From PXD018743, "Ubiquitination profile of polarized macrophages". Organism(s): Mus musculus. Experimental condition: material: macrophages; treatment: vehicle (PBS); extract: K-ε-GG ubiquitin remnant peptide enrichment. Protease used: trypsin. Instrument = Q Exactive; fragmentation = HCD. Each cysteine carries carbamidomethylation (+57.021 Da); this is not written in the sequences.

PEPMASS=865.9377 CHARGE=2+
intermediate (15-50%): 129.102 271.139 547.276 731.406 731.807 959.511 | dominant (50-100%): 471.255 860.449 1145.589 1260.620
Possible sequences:
- DLK(+114.04)DWVEALNQASK, 0.90
Modifications: a diglycine remnant of ubiquitin on K3
Calculated mass: 1729.8635 Da
Precursor mass error: -1.5 ppm
Cleavages seen: 6 of 13
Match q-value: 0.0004
Protein's organism: Mus musculus
Neutral mass: 1729.861 Da
Peak labels: y1-H2O at 129.102; b3 at 471.255; y5 at 547.276; y7 at 731.406; y8 at 860.449; y9 at 959.511; y10 at 1145.589; y11 at 1260.620